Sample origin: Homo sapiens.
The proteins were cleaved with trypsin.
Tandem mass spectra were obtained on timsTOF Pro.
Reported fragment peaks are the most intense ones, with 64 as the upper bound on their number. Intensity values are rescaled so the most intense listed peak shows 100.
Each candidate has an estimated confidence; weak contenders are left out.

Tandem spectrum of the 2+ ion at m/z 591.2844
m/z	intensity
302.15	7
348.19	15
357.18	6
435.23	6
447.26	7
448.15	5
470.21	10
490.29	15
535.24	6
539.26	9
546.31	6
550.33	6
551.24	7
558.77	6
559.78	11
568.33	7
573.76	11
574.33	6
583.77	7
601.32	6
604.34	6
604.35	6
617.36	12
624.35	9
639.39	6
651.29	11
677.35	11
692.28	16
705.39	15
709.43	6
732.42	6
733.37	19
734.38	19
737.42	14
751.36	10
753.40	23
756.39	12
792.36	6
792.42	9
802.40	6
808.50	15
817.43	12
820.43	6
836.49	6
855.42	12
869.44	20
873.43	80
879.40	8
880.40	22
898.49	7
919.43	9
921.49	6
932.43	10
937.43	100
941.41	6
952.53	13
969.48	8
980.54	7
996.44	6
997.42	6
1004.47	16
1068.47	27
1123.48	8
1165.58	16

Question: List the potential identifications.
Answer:
* LMGM(ox)NEITEK, 0.99

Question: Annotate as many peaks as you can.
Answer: b3 302.15 | internal GM(ox)NE 448.15 | y4 490.29 | y5-H2O 601.32 | b6 692.28 | y6 733.37 | y8-CH4SO 873.43 | y7 880.40 | y8-H2O 919.43 | y8 937.43 | y9-CH4SO 1004.47 | y9 1068.47

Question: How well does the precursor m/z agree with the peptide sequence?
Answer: Error +6.3 ppm vs. calculated m/z 591.2807.

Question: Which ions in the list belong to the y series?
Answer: y4, y6, y7, y8 and y9.

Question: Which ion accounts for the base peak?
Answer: It is y8 at m/z 937.43: the last 8 residues (GMNEITEK), charge 1+.